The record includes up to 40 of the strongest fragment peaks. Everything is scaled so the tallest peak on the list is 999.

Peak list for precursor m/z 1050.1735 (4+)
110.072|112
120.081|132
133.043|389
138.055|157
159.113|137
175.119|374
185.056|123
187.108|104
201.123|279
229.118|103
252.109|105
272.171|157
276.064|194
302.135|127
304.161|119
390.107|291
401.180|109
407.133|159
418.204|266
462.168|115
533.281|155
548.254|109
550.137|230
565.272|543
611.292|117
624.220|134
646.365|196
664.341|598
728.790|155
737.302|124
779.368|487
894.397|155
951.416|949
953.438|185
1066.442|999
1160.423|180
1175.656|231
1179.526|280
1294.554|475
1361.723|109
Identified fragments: 175.119 (y1 +R) | 304.161 (y2 +E) | 418.204 (y3 +N) | 565.272 (y4 +F) | 664.341 (y5 +V) | 779.368 (y6 +D) | 894.397 (y7 +D) | 951.416 (y8 +G) | 1066.442 (y9 +D) | 1179.526 (y10 +I) | 1294.554 (y11 +D) | 276.064 (b2 +C(+57.02)D) | 390.107 (b3 +N) | 550.137 (b4 +C(+57.02)) | 1160.423 (b9) | 728.790 (b12++ +PAQ) | 401.180 (y3-NH3) | 133.043 (a1) | 159.113 (internal SV-CO) | 187.108 (internal SV) | 201.123 (internal ID-CO) | 229.118 (internal ID) | 252.109 (internal HN) | 302.135 (internal SVD) | 462.168 (internal C(+57.02)SVD) | 611.292 (internal PYVHN) | 110.072 (H immonium) | 120.081 (F immonium)
Proposed peptides:
  C(+57.02)DNC(+57.02)PYVHNPAQIDTDNNGEGDAC(+57.02)SVDIDGDDVFNER	0.90
Mods: carbamidomethylation on C1, carbamidomethylation on C4 and carbamidomethylation on C24
Monoisotopic mass: 4196.6654 Da
Precursor error: -0.1 ppm
Cleavages seen: 16 of 36
Protein: Thrombospondin-2 (THBS2, P35442)
Species: Homo sapiens
Order not fixed by the main ion series: C1-D2, P5-N9, P10-Q12, I13-V26

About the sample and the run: Organism of origin: Homo sapiens. Proteome profiling of primary human endothelial cells and fibroblasts activated with interleukin 1-beta, fractionated into secreted, cytoplasmic and nuclear proteins, to define cell type-specific inflammatory signatures. This dataset holds the secreted proteins (supernatant) of stimulated dermal fibroblasts, three biological replicates each injected twice. Experimental condition: material: cell culture supernatant; extract: secreted protein fraction; treatment: interleukin 1-beta; method: data-dependent LC-MS/MS, Q Exactive, label-free. Proteolysis: trypsin. Acquired with HCD fragmentation.